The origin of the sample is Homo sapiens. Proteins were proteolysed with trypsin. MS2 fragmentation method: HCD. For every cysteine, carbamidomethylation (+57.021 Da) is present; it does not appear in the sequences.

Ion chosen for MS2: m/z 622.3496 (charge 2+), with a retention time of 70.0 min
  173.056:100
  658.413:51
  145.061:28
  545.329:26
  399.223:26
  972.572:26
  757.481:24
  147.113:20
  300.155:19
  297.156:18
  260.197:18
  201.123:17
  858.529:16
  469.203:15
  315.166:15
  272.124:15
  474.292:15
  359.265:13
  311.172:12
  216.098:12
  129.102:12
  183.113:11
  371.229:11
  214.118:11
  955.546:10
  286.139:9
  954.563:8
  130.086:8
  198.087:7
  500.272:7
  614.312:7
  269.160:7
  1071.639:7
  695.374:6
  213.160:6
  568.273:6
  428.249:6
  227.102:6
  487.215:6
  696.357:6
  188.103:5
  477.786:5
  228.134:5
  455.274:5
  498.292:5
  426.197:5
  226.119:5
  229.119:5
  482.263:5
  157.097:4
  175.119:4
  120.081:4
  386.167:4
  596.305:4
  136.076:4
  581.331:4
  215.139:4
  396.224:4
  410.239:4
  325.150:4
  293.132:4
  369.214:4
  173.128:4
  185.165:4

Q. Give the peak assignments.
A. 147.113: y1 +K, 260.197: y2 +I, 359.265: y3 +V, 474.292: y4 +D, 545.329: y5 +A, 658.413: y6 +L, 757.481: y7 +V, 858.529: y8 +T, 972.572: y9 +N, 1071.639: y10 +V, 173.056: b1 +(carb)-E, 272.124: b2 +V, 386.167: b3 +N, 487.215: b4 +T, 129.102: y1-H2O, 130.086: y1-NH3, 954.563: y9-H2O, 955.546: y9-NH3, 477.786: y9-H2O²⁺, 469.203: b4-H2O, 568.273: b5-H2O, 145.061: a1, 173.128: internal-TV-CO, 183.113: internal-TV-H2O, 185.165: internal-VL-CO, 188.103: internal-NT-CO, 198.087: internal-NT-H2O, 201.123: internal-TV, 213.160: internal-VL, 214.118: internal-VN, 216.098: internal-NT, 286.139: internal-ADV, 297.156: internal-VNT-H2O, 300.155: internal-LAD, 315.166: internal-VNT, 399.223: internal-VLAD, 428.249: internal-NTVL

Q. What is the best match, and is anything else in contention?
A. (carb)-EVNTVLADVIK, 99%

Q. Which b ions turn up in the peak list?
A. b1, b2, b3 and b4.

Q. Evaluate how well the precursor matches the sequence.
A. With a calculated m/z of 622.3483, the error comes to +2.2 ppm.

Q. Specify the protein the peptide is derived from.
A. VPS35 endosomal protein-sorting factor-like (VPS35L, Q7Z3J2), residues 521 to 531.